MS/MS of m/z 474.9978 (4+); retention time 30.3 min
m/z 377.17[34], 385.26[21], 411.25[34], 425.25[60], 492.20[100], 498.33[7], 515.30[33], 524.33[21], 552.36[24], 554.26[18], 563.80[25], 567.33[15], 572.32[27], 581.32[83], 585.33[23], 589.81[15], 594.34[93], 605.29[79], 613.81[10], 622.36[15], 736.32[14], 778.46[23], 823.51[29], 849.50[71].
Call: RKPGLPEAPTNMLDDSR
Probability correct: 90%
Could also be: -
Molecular formula: C79H133N25O27S | Precursor mass error: +5.1 ppm | Matched intensity: 63% | Cleavages seen: 7 of 16 | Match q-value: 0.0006
Ions assigned:
m/z 377.17[34] = y(3), 385.26[21] = ?, 411.25[34] = ?, 425.25[60] = b(8)++, 492.20[100] = y(4), 498.33[7] = ?, 515.30[33] = b(10)-H2O++, 524.33[21] = ?, 552.36[24] = b(5), 554.26[18] = ?, 563.80[25] = ?, 567.33[15] = ?, 572.32[27] = b(11)-H2O++, 581.32[83] = b(11)++, 585.33[23] = ?, 589.81[15] = ?, 594.34[93] = ?, 605.29[79] = y(5), 613.81[10] = ?, 622.36[15] = ?, 736.32[14] = y(6), 778.46[23] = b(7), 823.51[29] = ?, 849.50[71] = b(8).

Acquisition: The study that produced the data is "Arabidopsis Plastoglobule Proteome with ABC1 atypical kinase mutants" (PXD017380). Biological source: Arabidopsis thaliana. The sample: strain: Col-0; time: 2.5 weeks growth; medium: soil, 16 hour photoperiod. Proteins were cut into peptides with trypsin. The experiment used Q Exactive as its mass spectrometer.